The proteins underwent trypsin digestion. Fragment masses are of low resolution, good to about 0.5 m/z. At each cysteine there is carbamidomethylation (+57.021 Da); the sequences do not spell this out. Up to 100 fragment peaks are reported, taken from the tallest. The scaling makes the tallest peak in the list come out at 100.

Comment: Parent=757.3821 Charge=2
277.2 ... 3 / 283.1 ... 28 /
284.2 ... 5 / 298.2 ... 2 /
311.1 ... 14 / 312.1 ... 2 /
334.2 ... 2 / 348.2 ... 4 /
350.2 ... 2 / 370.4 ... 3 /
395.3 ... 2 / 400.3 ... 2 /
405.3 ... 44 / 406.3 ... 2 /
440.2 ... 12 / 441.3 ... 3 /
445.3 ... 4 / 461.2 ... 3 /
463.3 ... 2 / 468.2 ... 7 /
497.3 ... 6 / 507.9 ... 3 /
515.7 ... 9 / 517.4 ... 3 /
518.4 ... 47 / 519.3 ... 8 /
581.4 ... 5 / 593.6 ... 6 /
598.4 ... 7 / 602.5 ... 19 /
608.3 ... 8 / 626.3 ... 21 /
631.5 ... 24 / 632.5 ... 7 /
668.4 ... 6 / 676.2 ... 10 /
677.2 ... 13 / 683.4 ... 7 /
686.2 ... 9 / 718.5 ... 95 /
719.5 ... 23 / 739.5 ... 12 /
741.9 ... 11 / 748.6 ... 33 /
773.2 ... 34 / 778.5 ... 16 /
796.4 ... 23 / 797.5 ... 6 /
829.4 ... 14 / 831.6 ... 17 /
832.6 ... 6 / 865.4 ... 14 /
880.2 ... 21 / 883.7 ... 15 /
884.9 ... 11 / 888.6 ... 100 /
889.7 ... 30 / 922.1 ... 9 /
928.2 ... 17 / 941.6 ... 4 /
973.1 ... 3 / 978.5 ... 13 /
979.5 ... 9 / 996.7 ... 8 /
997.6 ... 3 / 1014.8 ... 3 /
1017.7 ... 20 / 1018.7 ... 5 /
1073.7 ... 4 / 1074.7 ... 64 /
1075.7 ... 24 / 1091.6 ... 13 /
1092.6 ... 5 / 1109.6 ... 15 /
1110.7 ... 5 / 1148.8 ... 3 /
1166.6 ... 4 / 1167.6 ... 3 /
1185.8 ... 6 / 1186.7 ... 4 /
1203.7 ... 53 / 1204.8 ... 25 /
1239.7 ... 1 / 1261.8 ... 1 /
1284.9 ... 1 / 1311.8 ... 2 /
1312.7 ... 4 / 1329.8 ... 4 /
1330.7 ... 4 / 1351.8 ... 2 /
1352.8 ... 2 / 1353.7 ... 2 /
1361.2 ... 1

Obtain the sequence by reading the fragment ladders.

The 2+ precursor at m/z 757.3821 corresponds to a neutral mass of 1512.750 Da.

y ladder, read from the C-terminal end, beginning with water plus a proton (19.018):
y(n) 348.2: +329.2 = a gap, not read here
y(n) 405.3: +57.1 = G
y(n) 518.4: +113.1 = L/I
y(n) 631.5: +113.1 = L/I
y(n) 718.5: +87.0 = S
y(n) 831.6: +113.1 = L/I
y(n) 888.6: +57.0 = G
y(n) 1017.7: +129.1 = E
y(n) 1074.7: +57.0 = G
y(n) 1203.7: +129.0 = E
Between the last y ion and the whole peptide (MH+): 310.1 = tentatively F + Y, or M(+15.99) + Y, order unknown

b fragments, read from the N-terminus, starting with one proton (1.007):
b2 311.1: +310.1 = tentatively F + Y, or M(+15.99) + Y, order unknown
b3 440.2: +129.1 = E
b4 497.3: +57.1 = G
b5 626.3: +129.0 = E
b6 683.4: +57.1 = G
b7 796.4: +113.0 = L/I
b9 996.7: +200.3 = tentatively A + E, or L/I + S, or T + V, order unknown
b10 1109.6: +112.9 = L/I
b11 1166.6: +57.0 = G
b12 1329.8: +163.2 = Y
Remainder from the last b ion to MH+ minus water: 165.9 = a gap, not read here

Result: [310.1]EGEGLSLLGY[165.9], incomplete where a mass is shown. Any L could be I.

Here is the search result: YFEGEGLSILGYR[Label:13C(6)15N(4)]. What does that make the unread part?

The gap of 310.1 is YF, calculated 310.132.
The gap of 165.9 is R[Label:13C(6)15N(4)], calculated 166.109.
The peptide's calculated mass is 1512.749 Da.

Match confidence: 99%
Marked peaks: [(283.1, "a2"), (311.1, "b2"), (348.2, "y2"), (405.3, "y3"), (406.3, "y3 13C"), (440.2, "b3"), (441.3, "b3 13C"), (497.3, "b4"), (518.4, "y4"), (519.3, "y4 13C"), (598.4, "a5"), (602.5, "y11 2+"), (608.3, "b5-H2O"), (626.3, "b5"), (631.5, "y5"), (632.5, "y5 13C"), (676.2, "y12 2+"), (683.4, "b6"), (718.5, "y6"), (719.5, "y6 13C"), (748.6, "precursor-H2O 2+"), (778.5, "b7-H2O"), (796.4, "b7"), (797.5, "b7 13C"), (831.6, "y7"), (832.6, "y7 13C"), (865.4, "b8-H2O"), (888.6, "y8"), (889.7, "y8 13C"), (978.5, "b9-H2O"), (979.5, "b9-H2O 13C"), (996.7, "b9"), (997.6, "b9 13C"), (1017.7, "y9"), (1018.7, "y9 13C"), (1074.7, "y10"), (1075.7, "y10 13C"), (1091.6, "b10-H2O"), (1092.6, "b10-H2O 13C"), (1109.6, "b10"), (1110.7, "b10 13C"), (1148.8, "b11-H2O"), (1166.6, "b11"), (1167.6, "b11 13C"), (1185.8, "y11-H2O"), (1203.7, "y11"), (1204.8, "y11 13C"), (1311.8, "b12-H2O"), (1329.8, "b12")]